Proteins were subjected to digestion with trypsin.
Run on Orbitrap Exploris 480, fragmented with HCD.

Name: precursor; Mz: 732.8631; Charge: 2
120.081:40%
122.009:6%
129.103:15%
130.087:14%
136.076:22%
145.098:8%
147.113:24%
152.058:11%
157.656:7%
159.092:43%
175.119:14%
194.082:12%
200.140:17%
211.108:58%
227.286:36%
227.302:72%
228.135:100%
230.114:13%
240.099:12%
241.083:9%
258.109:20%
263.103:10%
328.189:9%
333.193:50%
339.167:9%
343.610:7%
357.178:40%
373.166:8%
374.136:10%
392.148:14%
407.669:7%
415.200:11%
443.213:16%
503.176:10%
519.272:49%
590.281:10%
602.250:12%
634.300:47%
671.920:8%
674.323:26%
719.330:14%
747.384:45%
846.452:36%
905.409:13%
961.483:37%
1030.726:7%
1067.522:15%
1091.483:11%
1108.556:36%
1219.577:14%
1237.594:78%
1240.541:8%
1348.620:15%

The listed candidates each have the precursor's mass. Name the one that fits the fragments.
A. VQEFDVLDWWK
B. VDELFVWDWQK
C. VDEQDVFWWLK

A, sequence VQEFDVLDWWK. Compare the matched b and y ions: 11 for A, 1 for B and 1 for C.

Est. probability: 0.99
Fragment assignments: 228.135 -> b2, 1237.594 -> y9, 211.108 -> b2-NH3, 333.193 -> y2, 519.272 -> y3, 634.300 -> y4, 747.384 -> y5, 159.092 -> imm W, 120.081 -> imm F, 357.178 -> b3, 961.483 -> y7, 846.452 -> y6, 1108.556 -> y8, 674.323 -> y10-H2O++, 147.113 -> y1, 258.109 -> internal-QE, 200.140 -> a2, 443.213 -> internal-DVLD, 129.103 -> y1-H2O, 1348.620 -> y10-NH3, 130.087 -> y1-NH3, 1219.577 -> y9-H2O, 392.148 -> internal-EFD, 230.114 -> internal-QE-CO, 240.099 -> internal-QE-H2O, 602.250 -> b5-NH3, 415.200 -> internal-LDW, 374.136 -> internal-EFD-H2O, 263.103 -> internal-FD, 328.189 -> internal-DVL, 339.167 -> b3-H2O, 373.166 -> internal-WW